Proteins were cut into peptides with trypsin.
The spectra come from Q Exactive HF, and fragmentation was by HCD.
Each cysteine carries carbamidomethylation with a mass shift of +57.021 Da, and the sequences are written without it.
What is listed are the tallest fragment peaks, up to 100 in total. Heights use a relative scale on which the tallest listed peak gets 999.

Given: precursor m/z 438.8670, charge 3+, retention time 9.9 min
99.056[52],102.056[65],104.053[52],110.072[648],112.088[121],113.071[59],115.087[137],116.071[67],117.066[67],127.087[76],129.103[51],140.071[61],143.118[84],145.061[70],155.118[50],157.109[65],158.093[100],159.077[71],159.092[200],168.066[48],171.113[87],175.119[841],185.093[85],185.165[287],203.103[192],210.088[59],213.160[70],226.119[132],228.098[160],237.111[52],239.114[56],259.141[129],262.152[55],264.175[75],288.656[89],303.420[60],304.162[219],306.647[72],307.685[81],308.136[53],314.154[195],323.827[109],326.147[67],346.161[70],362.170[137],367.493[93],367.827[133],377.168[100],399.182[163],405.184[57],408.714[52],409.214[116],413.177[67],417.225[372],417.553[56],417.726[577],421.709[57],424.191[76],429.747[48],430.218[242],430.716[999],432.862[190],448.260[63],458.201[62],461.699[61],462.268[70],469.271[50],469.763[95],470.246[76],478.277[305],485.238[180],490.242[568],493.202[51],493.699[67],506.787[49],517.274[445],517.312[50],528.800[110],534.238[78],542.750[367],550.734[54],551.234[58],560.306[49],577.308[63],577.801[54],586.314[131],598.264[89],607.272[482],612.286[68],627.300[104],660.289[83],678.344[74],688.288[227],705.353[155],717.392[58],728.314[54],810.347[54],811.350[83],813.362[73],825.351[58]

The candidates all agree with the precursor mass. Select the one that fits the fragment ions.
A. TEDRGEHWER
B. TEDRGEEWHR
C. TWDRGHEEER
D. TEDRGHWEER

Choose A, TEDRGEHWER. Matched b and y ions per candidate: 12 for A, 8 for B, 4 for C and 6 for D.

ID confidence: 0.99
Marked peaks: 175.119 = y1; 304.162 = y2; 490.242 = y3; 627.300 = y4; 314.154 = y4 2+; 813.362 = y6; 485.238 = y7 2+; 323.827 = y7 3+; 542.750 = y8 2+; 362.170 = y8 3+; 607.272 = y9 2+; 405.184 = y9 3+; 688.288 = b6; 825.351 = b7; 413.177 = b7 2+; 157.109 = y1-H2O; 158.093 = y1-NH3; 237.111 = y3-NH3 2+; 534.238 = y8-NH3 2+; 598.264 = y9-H2O 2+; 203.103 = a2; 432.862 = prec-H2O 3+; 458.201 = int. EDRG; 102.056 = imm. E; 110.072 = imm. H; 112.088 = imm. R-NH3; 159.092 = imm. W